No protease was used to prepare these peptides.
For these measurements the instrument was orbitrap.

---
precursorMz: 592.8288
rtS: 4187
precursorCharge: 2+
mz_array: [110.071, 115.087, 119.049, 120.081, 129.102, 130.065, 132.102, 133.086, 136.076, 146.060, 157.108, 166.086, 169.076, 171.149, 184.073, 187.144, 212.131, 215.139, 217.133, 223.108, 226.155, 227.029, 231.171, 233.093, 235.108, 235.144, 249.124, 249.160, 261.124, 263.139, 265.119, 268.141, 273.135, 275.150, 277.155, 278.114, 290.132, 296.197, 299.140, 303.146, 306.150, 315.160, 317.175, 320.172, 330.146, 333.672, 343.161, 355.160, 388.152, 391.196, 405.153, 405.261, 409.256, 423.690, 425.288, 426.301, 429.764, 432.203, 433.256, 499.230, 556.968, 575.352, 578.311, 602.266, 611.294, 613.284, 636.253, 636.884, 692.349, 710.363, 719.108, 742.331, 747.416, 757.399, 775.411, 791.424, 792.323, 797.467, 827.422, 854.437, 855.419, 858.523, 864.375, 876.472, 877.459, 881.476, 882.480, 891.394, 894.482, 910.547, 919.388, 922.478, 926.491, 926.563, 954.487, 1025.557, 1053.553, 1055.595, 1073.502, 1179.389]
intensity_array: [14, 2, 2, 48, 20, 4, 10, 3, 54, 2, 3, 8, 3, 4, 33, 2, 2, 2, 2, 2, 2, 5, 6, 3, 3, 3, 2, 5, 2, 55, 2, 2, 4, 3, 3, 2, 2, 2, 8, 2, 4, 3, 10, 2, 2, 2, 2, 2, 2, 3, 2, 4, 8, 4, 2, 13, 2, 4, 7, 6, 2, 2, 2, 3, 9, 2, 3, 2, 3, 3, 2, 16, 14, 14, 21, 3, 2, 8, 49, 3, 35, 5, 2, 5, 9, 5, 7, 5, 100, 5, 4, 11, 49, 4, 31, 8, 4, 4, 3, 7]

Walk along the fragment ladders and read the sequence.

Neutral mass 1183.643 Da (precursor m/z 592.8288, 2+).

y series read C-terminus first; origin at water plus a proton (19.018):
y1 132.102: +113.084 = L/I
y2 231.171: +99.069 = V
y? 858.523: +627.352 = an unassigned stretch
From the final y ion to the full peptide (MH+): 326.13 = maybe Y + Y

The b-ion series, read from the N-terminus, with a start of 1.007 (one proton):
b? 611.294: +610.287 = an unassigned stretch
b? 742.331: +131.037 = M
b? 855.419: +113.088 = L/I
b? 954.487: +99.068 = V
b? 1053.553: +99.066 = V
MH+ minus water minus the last b ion: 113.09 = L/I

Joining the ladders at b 611.294 and y 858.523: 284.16 = a gap that could be Q + R

So far the sequence reads <gap 326.13><gap 284.16>MLVVL, with masses in place of the unread parts. L is written for L/I.

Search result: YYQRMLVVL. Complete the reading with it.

Gap 326.13 -> YY (326.127)
Gap 284.16 -> QR (284.160)
Calculated mass 1183.642 Da; observed 1183.643 Da.

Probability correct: 0.99
Annotation: y1 = 132.102, imm Y = 136.076, y2 = 231.171, a2 = 299.140, b4^2 = 306.150, y7^2 = 429.764, b4 = 611.294, b5 = 742.331, a6 = 827.422, b6 = 855.419, y7 = 858.523, a7 = 926.491, b7 = 954.487, a8 = 1025.557, b8 = 1053.553